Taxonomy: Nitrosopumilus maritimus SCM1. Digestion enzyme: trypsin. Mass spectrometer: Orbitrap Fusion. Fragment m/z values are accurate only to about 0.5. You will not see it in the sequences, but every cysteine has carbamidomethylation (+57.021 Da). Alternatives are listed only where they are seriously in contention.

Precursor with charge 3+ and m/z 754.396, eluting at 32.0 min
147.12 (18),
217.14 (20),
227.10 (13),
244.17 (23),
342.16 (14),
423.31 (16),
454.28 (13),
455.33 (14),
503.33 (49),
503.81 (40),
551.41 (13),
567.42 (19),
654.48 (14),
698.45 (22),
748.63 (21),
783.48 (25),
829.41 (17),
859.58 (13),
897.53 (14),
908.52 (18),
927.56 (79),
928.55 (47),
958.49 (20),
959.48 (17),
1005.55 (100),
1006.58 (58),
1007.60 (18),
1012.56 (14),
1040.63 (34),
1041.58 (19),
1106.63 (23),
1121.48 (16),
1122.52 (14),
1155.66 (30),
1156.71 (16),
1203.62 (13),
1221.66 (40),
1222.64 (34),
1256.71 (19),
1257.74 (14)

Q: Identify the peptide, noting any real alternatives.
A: SRPILSESGIDTPEDIQYLK [firm]

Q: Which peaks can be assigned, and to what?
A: 147.12 y1; 227.10 b2-NH3; 244.17 b2; 423.31 y3; 454.28 b4; 503.33 y8++; 551.41 y4; 567.42 b5; 654.48 b6; 748.63 precursor-H2O+++; 783.48 b7; 908.52 y7; 927.56 b9; 928.55 b9 13C; 1005.55 y8; 1006.58 y8 13C; 1040.63 b10; 1041.58 b10 13C; 1106.63 y9; 1155.66 b11; 1156.71 b11 13C; 1203.62 y10-H2O; 1221.66 y10; 1222.64 y10 13C; 1256.71 b12; 1257.74 b12 13C